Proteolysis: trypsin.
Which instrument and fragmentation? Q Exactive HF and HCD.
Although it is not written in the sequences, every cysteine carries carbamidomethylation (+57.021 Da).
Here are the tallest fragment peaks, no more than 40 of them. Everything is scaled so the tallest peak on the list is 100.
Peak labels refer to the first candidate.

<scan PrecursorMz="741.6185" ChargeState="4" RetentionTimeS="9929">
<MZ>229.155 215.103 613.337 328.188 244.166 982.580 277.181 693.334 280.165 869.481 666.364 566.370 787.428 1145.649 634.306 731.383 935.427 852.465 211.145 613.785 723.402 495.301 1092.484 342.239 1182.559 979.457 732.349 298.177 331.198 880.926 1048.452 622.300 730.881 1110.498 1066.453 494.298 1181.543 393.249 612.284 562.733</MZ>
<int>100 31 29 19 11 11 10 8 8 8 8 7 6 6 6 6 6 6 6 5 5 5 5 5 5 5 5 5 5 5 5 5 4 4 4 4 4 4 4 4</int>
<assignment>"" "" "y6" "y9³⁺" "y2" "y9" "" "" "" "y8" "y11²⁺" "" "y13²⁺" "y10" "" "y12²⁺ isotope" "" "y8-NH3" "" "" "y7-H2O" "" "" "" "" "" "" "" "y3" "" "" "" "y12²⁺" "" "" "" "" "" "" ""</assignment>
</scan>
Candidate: SSQSIVHTN[+0.9840]GNTYLEWYLQKPGQSPK, 60%; else SSQSIVHTNGN[+0.9840]TYLEWYLQKPGQSPK, 15%; else SSQ[+0.9840]SIVHTNGNTYLEWYLQKPGQSPK, 10%; else none of these, 15%
The site of the modification is ambiguous.
Neutral mass: 2962.445 Da